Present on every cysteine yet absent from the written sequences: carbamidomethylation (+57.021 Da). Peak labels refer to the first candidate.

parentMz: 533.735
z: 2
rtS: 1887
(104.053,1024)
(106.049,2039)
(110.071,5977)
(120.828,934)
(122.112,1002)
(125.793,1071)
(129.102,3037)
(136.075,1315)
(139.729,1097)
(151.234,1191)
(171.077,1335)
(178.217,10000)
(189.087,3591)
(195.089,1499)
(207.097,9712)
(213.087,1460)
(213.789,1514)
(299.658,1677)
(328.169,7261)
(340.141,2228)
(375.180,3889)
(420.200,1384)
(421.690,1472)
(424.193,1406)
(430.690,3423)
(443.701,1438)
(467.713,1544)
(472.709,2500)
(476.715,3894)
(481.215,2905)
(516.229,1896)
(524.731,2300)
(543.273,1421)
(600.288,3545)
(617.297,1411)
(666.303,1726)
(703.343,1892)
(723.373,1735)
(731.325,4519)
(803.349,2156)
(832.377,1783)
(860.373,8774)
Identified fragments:
- y_1, 106.049
- y_2, 207.097
- b_2, 195.089
- b_4, 600.288
- b_5, 731.325
- b_6, 860.373
- b_6 2+, 430.690
- b_7 2+, 481.215
- y_2-H2O, 189.087
- b_3-H2O, 340.141
- b_6-H2O 2+, 421.690
- b_7-NH3 2+, 472.709
- a_6, 832.377
- p-H2O 2+, 524.731
- imm M, 104.053
- imm H, 110.071
- imm Y, 136.075
Assignment: HGYK[GG]METS
Probability correct: 0.99
PTMs: a diglycine remnant of ubiquitin on K4; Monoisotopic mass: 1065.4549 Da; Intensity explained: 51%; Cleavages seen: 5 of 7; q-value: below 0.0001; Species: Homo sapiens; Observed mass: 1065.455 Da; Order taken from the database: H1-G2, Y3-K4

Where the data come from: This sample is of Homo sapiens origin. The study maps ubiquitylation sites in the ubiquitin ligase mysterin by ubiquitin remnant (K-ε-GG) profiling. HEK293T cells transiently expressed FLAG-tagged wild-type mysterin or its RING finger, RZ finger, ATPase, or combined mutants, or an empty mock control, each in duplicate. Conditions of this sample: strain: HEK293T; material: cells; genotype: mysterin RING finger mutant (H4014N) overexpression; extract: K-ε-GG ubiquitin remnant peptide enrichment. Cleavage enzyme: trypsin. Spectra were acquired by HCD fragmentation; the instrument was Orbitrap Fusion Lumos.